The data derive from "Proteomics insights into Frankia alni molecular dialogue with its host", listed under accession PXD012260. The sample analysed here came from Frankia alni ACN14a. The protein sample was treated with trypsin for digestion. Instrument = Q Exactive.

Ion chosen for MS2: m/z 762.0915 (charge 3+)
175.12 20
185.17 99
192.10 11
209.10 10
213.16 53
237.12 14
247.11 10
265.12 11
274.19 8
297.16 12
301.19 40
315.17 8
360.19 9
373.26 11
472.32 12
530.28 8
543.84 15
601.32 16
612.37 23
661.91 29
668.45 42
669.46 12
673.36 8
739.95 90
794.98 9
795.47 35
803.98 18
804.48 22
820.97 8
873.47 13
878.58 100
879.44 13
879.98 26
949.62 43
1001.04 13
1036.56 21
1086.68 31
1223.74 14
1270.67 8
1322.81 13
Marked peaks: 175.12 = y1, 274.19 = y2, 373.26 = y3, 472.32 = y4, 668.45 = y6, 878.58 = y8, 949.62 = y9, 1086.68 = y10, 543.84 = y10^2+, 1223.74 = y11, 612.37 = y11^2+, 1322.81 = y12, 661.91 = y12^2+, 739.95 = y14^2+, 803.98 = y15^2+, 1001.04 = y19^2+, 1036.56 = y20^2+, 213.16 = b2, 795.47 = y15-17^2+, 185.17 = a2, 209.10 = internal-HA, 315.17 = internal-VAGS, 804.48 = y15^2+ iso1
Rank 1: LVAGSVC[+47.9847]QGVVHHAPLPVVVVR (85%)
Modifications: trioxidation on C7; Molecular formula: C101H170N30O28S; Calculated mass: 2283.2522 Da; Error: +0.2 ppm; Explained intensity: 76%; Bond coverage: 14 of 21; Source protein: Stress-inducible protein putative adenine nucleotide-binding domain (FRAAL4243, Q0RHY8); Position in protein: 115-136; Neutral mass: 2283.253 Da